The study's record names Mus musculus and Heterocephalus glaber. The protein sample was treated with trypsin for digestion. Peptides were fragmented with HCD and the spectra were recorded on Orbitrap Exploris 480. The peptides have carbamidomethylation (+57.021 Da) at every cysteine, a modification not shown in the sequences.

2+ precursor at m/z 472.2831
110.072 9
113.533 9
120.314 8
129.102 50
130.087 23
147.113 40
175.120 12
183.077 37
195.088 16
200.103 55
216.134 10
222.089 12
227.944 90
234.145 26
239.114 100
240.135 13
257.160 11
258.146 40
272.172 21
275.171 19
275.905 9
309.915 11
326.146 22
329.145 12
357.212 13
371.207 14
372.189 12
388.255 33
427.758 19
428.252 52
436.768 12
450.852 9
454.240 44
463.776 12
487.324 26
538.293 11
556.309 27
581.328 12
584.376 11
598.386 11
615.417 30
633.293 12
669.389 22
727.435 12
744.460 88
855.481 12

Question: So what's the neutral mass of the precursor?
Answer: It is 942.552 Da, since (m/z − 1.00728) × 2 gives that value.

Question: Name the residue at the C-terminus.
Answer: K, lysine.

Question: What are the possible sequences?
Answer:
1. AQEKVLQK, confident, 99%

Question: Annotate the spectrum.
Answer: 147.113 is y1+ | 275.171 is y2+ | 388.255 is y3+ | 487.324 is y4+ | 615.417 is y5+ | 744.460 is y6+ | 436.768 is y7++ | 200.103 is b2+ | 329.145 is b3+ | 556.309 is b5+ | 669.389 is b6+ | 129.102 is y1-H2O+ | 130.087 is y1-NH3+ | 257.160 is y2-H2O+ | 258.146 is y2-NH3+ | 598.386 is y5-NH3+ | 727.435 is y6-NH3+ | 427.758 is y7-H2O++ | 428.252 is y7-NH3++ | 183.077 is b2-NH3+ | 538.293 is b5-H2O+ | 357.212 is int. EKV

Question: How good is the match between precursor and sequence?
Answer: The error is +1.9 ppm relative to the theoretical m/z of 472.2822.

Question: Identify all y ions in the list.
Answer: y1, y2, y3, y4, y5, y6 and y7.

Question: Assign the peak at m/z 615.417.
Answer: m/z 615.417 is due to y5+, that is, the last 5 residues (KVLQK), charge 1+.

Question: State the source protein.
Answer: Amphiphysin (Amph, Q7TQF7, Mus musculus), residues 20 to 27 (not unique: other genes encoding it, 5).